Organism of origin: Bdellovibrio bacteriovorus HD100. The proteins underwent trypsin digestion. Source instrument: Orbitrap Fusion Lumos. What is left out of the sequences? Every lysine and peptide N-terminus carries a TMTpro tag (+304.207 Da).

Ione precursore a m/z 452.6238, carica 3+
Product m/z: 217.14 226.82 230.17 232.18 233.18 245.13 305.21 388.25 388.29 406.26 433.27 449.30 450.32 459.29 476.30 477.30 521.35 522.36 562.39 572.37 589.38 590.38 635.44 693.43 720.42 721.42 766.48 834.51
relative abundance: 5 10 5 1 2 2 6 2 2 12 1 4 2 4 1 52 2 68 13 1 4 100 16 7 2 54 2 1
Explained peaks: 217.14: int. LM-CO | 245.13: int. LM | 305.21: tag ion | 406.26: b1 | 449.30: a2 | 459.29: b2-H2O | 477.30: b2 | 522.36: y2 | 562.39: a3 | 572.37: b3-H2O | 590.38: b3 | 635.44: y3 | 693.43: a4 | 721.42: b4 | 766.48: y4 | 834.51: b5
Proposed sequence: TALMLAK
Estimated confidence: 99%
Chemical formula: C49[13C]14H112N10[15N]4O15S
Mass error: -0.6 ppm
Intensity explained: 91%
Protein: 6,7-dimethyl-8-ribityllumazine synthase (ribH, P61720)